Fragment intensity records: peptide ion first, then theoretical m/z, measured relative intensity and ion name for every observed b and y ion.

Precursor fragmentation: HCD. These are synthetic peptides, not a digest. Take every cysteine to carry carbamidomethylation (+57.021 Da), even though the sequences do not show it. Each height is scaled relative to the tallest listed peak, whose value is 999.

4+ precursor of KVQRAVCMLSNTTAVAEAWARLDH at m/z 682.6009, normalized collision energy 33
156.077|999 "y1";
228.171|20 "b2";
271.104|110 "y2";
341.722|60 "b6²⁺";
384.188|50 "y3";
399.206|90 "y6²⁺";
421.737|190 "b7²⁺";
434.725|140 "y7²⁺";
463.576|20 "b12³⁺";
487.257|220 "b8²⁺";
499.246|80 "y8²⁺";
512.330|20 "b4";
534.765|160 "y9²⁺";
540.289|80 "y4";
543.799|170 "b9²⁺";
583.367|30 "b5";
584.299|110 "y10²⁺";
587.315|130 "b10²⁺";
611.326|210 "y5";
619.817|80 "y11²⁺";
644.337|140 "b11²⁺";
670.341|110 "y12²⁺";
694.860|80 "b12²⁺";
720.865|50 "y13²⁺";
745.384|60 "b13²⁺";
777.887|30 "y14²⁺";
780.903|140 "b14²⁺";
791.391|10 "y21³⁺";
797.405|260 "y6";
821.403|80 "y15²⁺";
830.437|50 "b15²⁺";
865.956|20 "b16²⁺";
868.442|230 "y7";
877.945|20 "y16²⁺";
973.507|60 "b8";
997.485|170 "y8";
1068.522|250 "y9";
1086.591|50 "b9";
1167.591|70 "y10";
1173.623|20 "b10";
1238.628|30 "y11"

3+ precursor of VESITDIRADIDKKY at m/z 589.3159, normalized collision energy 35
182.081|100 "y1";
229.118|999 "b2";
310.176|879 "y2";
316.150|200 "b3";
438.271|430 "y3";
504.777|20 "y8²⁺";
553.298|60 "y4";
561.319|380 "y9²⁺";
618.833|50 "y10²⁺";
666.382|70 "y5";
669.357|300 "y11²⁺";
725.899|120 "y12²⁺";
769.415|779 "y13²⁺";
833.936|250 "y14²⁺";
852.446|20 "y7";
985.531|70 "b9";
1008.547|20 "y8";
1100.558|450 "b10";
1121.631|50 "y9";
1236.658|20 "y10";
1337.706|50 "y11"

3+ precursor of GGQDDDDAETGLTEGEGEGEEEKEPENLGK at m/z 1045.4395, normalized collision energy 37
115.050|220 "b2";
147.113|90 "y1";
204.134|420 "y2";
243.109|180 "b3";
317.218|200 "y3";
358.136|110 "b4";
431.261|250 "y4";
473.163|70 "b5";
560.304|60 "y5";
586.793|20 "y10²⁺";
588.190|70 "b6";
657.357|999 "y6";
679.825|40 "y12²⁺";
703.217|20 "b7";
744.347|10 "y13²⁺";
772.857|80 "y14²⁺";
774.254|20 "b8";
786.399|170 "y7";
837.379|20 "y15²⁺";
865.889|70 "y16²⁺";
903.296|10 "b9";
914.494|140 "y8";
930.411|40 "y17²⁺";
980.935|60 "y18²⁺";
1043.537|80 "y9";
1065.987|40 "y20²⁺";
1116.511|30 "y21²⁺";
1172.579|70 "y10";
1301.622|20 "y11";
1358.643|120 "y12";
1487.686|20 "y13";
1544.708|80 "y14";
1673.750|10 "y15";
1730.771|60 "y16";
1859.814|10 "y17";
1960.862|10 "y18"

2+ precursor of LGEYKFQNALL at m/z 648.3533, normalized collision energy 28
132.102|110 "y1";
171.113|170 "b2";
245.186|480 "y2";
300.155|240 "b3";
316.223|20 "y3";
430.266|10 "y4";
433.724|20 "b7²⁺";
463.219|150 "b4";
490.745|509 "b8²⁺";
526.264|919 "b9²⁺";
558.325|10 "y5";
582.806|90 "b10²⁺";
591.314|60 "b5";
738.382|50 "b6";
833.488|70 "y7";
866.441|180 "b7";
980.484|130 "b8";
996.551|110 "y8";
1051.521|999 "b9";
1125.594|30 "y9";
1164.605|100 "b10";
1182.615|70 "y10"

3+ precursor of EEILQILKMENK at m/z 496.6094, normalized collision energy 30
147.113|80 "y1";
259.092|90 "b2";
261.156|200 "y2";
325.171|90 "y5²⁺";
381.713|90 "y6²⁺";
390.198|40 "y3";
438.255|200 "y7²⁺";
485.261|40 "b4";
502.284|440 "y8²⁺";
521.239|190 "y4";
558.826|999 "y9²⁺";
615.368|360 "y10²⁺";
649.334|220 "y5";
679.889|20 "y11²⁺";
726.403|20 "b6";
762.418|300 "y6";
875.502|300 "y7";
1003.560|80 "y8"

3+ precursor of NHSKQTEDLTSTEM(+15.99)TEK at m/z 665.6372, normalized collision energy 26
147.113|60 "y1";
252.109|340 "b2";
276.155|40 "y2";
339.141|50 "b3";
348.675|40 "b6²⁺";
377.203|60 "y3";
377.668|20 "y6²⁺";
413.196|230 "b7²⁺";
421.184|40 "y7²⁺";
467.236|30 "b4";
470.710|569 "b8²⁺";
471.708|200 "y8²⁺";
524.238|80 "y4";
527.252|719 "b9²⁺";
528.250|120 "y9²⁺";
577.775|450 "b10²⁺";
595.295|40 "b5";
621.291|150 "b11²⁺";
653.281|220 "y5";
671.815|50 "b12²⁺";
696.342|50 "b6";
736.337|70 "b13²⁺";
754.329|350 "y6";
809.854|50 "b14²⁺";
825.385|90 "b7";
828.885|40 "y14²⁺";
841.361|999 "y7";
860.378|40 "b15²⁺";
872.401|380 "y15²⁺";
924.899|50 "b16²⁺";
940.412|110 "b8";
942.408|929 "y8";
1053.496|90 "b9";
1055.493|170 "y9";
1154.544|30 "b10";
1170.519|140 "y10"

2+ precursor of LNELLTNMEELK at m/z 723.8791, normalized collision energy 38
147.113|160 "y1";
228.134|999 "b2";
260.197|240 "y2";
357.177|999 "b3";
389.239|180 "y3";
470.261|110 "b4";
518.282|210 "y4";
649.323|210 "y5";
763.365|230 "y6";
864.413|589 "y7";
977.497|440 "y8";
1090.581|170 "y9";
1219.624|70 "y10";
1333.667|20 "y11"

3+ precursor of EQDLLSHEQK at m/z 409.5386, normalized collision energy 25
147.113|60 "y1";
258.108|20 "b2";
271.140|120 "y4²⁺";
275.171|80 "y2";
314.656|519 "y5²⁺";
371.198|999 "y6²⁺";
404.214|40 "y3";
427.740|230 "y7²⁺";
485.254|589 "y8²⁺";
541.273|230 "y4";
549.283|20 "y9²⁺";
628.305|220 "y5";
741.389|100 "y6";
823.394|10 "b7"

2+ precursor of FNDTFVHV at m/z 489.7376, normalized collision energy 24
118.086|30 "y1";
255.145|350 "y2";
262.119|460 "b2";
354.214|160 "y3";
377.146|150 "b3";
416.203|20 "y7²⁺";
431.198|60 "b7²⁺";
478.193|40 "b4";
501.282|340 "y4";
602.330|300 "y5";
625.262|20 "b5";
717.357|999 "y6";
724.330|20 "b6";
831.400|579 "y7";
861.389|10 "b7"

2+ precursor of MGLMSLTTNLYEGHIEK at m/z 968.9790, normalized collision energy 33
147.113|60 "y1";
189.069|380 "b2";
276.155|90 "y2";
302.153|999 "b3";
389.239|100 "y3";
433.194|70 "b4";
520.226|60 "b5";
526.298|160 "y4";
583.320|350 "y5";
602.304|20 "y10²⁺";
633.310|30 "b6";
652.828|30 "y11²⁺";
709.370|30 "y12²⁺";
712.362|280 "y6";
734.358|30 "b7";
752.886|30 "y13²⁺";
818.406|50 "y14²⁺";
875.426|400 "y7";
903.459|30 "y16²⁺";
988.510|180 "y8";
1062.532|20 "b10";
1102.553|250 "y9";
1203.600|420 "y10";
1225.596|20 "b11";
1304.648|709 "y11";
1417.732|260 "y12";
1504.764|420 "y13";
1635.805|120 "y14"